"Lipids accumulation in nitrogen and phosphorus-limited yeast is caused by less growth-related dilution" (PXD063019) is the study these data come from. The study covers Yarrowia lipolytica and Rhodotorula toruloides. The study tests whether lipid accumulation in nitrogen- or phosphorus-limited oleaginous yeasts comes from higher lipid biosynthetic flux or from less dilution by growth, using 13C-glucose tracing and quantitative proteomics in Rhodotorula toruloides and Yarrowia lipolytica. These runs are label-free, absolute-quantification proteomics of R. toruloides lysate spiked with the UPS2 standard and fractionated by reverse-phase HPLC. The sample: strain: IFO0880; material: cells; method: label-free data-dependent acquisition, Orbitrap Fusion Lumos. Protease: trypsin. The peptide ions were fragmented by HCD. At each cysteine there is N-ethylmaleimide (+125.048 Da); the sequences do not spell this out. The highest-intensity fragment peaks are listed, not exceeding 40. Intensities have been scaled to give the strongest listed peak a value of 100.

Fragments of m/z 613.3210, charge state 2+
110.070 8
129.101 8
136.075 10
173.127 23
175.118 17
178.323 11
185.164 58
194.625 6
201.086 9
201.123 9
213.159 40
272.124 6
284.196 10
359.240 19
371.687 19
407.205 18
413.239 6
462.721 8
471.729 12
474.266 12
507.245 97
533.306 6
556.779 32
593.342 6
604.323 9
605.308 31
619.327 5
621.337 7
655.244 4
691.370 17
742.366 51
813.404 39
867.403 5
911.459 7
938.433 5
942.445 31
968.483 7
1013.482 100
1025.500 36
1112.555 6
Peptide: LVAEAHMDALR (very high, 99%)
Molecular formula: C52H88N16O16S
Calculated mass: 1224.6285 Da
Precursor mass error: -0.9 ppm
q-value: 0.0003
Measured neutral mass: 1224.627 Da
Order not fixed by the main ion series: none
Peak labels: y9 (1013.482), y9(2+) (507.245), a2 (185.164), y6 (742.366), b2 (213.159), y7 (813.404), y10(2+) (556.779), y5 (605.308), y8 (942.445), y3 (359.240), y6(2+) (371.687), y7(2+) (407.205), y1 (175.118), y4 (474.266), y8(2+) (471.729), b3 (284.196), AE internal (201.086), H immonium (110.070), y8-H2O(2+) (462.721), b6 (621.337), b4 (413.239), a6 (593.342), y10 (1112.555), AEA internal (272.124), b8 (867.403), b9 (938.433)